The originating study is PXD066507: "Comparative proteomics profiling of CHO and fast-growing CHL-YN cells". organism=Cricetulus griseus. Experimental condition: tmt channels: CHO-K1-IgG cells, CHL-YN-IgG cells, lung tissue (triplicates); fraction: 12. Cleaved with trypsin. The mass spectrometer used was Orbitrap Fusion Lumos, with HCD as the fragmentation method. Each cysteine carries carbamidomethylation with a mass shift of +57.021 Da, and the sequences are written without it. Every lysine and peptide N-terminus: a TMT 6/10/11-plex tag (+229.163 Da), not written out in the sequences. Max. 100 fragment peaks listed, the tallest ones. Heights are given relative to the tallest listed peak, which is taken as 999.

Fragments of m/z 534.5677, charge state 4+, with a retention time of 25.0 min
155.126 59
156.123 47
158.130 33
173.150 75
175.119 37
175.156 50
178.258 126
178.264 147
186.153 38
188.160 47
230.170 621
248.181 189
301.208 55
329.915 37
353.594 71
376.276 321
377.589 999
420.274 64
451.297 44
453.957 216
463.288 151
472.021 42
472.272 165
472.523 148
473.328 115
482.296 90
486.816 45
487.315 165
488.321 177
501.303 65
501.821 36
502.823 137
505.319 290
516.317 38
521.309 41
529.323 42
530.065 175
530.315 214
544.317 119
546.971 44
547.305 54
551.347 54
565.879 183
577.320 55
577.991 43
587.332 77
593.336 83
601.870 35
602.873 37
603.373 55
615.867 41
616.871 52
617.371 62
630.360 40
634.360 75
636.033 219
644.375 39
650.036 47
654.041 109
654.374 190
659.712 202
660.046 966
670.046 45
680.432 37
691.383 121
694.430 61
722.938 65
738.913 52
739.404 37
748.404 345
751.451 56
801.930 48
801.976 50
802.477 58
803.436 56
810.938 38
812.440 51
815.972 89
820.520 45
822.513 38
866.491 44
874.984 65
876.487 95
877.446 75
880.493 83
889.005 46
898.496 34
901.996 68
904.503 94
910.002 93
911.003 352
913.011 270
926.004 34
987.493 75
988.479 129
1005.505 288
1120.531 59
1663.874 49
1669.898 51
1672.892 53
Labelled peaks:
376.28 y1 +K
505.32 y2 +E
634.36 y3 +E
691.38 y4 +G
748.40 y5 +G
877.45 y6 +E
1005.51 y7 +Q
1120.53 y8 +D
739.40 y9²⁺ +K
301.21 b1 +A
565.88 b4²⁺ +KKD
377.59 b4³⁺
420.27 b5³⁺ +Q
694.43 b6²⁺ +E
463.29 b6³⁺
722.94 b7²⁺ +G
482.30 b7³⁺
751.45 b8²⁺ +G
501.30 b8³⁺
815.97 b9²⁺ +E
544.32 b9³⁺
880.49 b10²⁺ +E
587.33 b10³⁺
987.49 y7-H2O
988.48 y7-NH3
530.07 p-H2O⁴⁺
530.32 p-NH3⁴⁺
230.17 intact tag
Plausible peptides:
1. AKKDQEGGEEK (0.99)
Elemental formula: C81[13C]16H163N19[15N]4O29; Bond coverage: 10 of 10; Source protein: Protein diaphanous homolog 1 (Diaph1, A0A9J7J7U5); Neutral mass: 2134.242 Da